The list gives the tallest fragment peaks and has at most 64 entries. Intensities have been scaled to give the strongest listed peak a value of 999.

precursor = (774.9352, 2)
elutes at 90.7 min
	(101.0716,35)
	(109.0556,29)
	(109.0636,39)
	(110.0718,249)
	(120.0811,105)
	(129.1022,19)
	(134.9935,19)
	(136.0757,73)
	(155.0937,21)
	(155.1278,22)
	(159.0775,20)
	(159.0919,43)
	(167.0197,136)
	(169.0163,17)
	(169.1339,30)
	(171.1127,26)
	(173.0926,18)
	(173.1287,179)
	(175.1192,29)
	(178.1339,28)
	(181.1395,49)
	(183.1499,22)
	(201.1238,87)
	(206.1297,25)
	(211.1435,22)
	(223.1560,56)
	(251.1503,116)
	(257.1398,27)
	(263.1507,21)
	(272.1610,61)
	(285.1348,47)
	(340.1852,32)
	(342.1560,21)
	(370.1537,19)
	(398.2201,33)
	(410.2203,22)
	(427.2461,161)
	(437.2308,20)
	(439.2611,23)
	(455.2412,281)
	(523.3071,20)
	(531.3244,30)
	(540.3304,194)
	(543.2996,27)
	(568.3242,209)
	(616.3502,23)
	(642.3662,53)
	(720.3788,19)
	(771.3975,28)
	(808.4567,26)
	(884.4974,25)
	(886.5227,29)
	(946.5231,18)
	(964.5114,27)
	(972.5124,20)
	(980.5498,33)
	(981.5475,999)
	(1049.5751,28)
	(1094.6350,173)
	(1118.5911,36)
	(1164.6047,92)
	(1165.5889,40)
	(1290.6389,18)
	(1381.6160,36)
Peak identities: y(1)+ (181.14), y(4)+ (543.30), y(5)+ (642.37), y(7)+ (884.50), y(8)+ (981.55), y(9)+ (1094.64), y(10)++ (616.35), b(2)+ (171.11), b(4)+ (455.24), b(5)+ (568.32), y(8)-NH3+ (964.51), b(4)-H2O+ (437.23), a(4)+ (427.25), a(5)+ (540.33), LP-CO internal (183.15), LP internal (211.14), HL-CO internal (223.16), HL internal (251.15), FH-CO internal (257.14), FH internal (285.13), PLE internal (340.19), GFH internal (342.16), FHL internal (398.22), imm Q (101.07), imm H (110.07), imm F (120.08), imm Y (136.08)
Proposed peptide: LGFHLPLEVAYQR(+6.02), high
Mods: a heavy SILAC label on R13; Mass error: +0.2 ppm; Share of listed intensity explained: 69%; Bond coverage: 8 of 12; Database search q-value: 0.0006; Protein: Plectin (PLEC, Q15149); Position in protein: 3951-3963; Neutral mass: 1547.856 Da

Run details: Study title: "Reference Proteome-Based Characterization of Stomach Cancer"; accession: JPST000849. The origin of the sample is Homo sapiens. Experimental condition: strain: SNU-1; material: cells; health: stomach cancer; fraction: fraction 7. Cleaved with trypsin. The mass spectrometer used was Q Exactive, with HCD as the fragmentation method.